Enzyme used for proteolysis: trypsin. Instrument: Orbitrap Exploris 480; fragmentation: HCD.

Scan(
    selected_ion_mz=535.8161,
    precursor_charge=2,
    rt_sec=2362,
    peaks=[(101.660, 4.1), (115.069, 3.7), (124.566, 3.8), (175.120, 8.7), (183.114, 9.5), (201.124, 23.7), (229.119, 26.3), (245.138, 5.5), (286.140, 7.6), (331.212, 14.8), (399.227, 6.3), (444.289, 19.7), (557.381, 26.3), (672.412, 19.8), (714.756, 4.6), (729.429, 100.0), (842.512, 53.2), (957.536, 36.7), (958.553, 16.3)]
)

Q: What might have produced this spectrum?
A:
* LDIGDIIGVR	99%

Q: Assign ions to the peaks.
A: 729.43 y7, 842.51 y8, 957.54 y9, 229.12 b2, 557.38 y5, 201.12 a2, 672.41 y6, 444.29 y4, 331.21 y3, 175.12 y1, 286.14 internal DIG, 399.23 b4

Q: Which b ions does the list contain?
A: b2 and b4.

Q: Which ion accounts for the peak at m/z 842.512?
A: m/z 842.512 = y8; the last 8 residues (IGDIIGVR), charge 1+.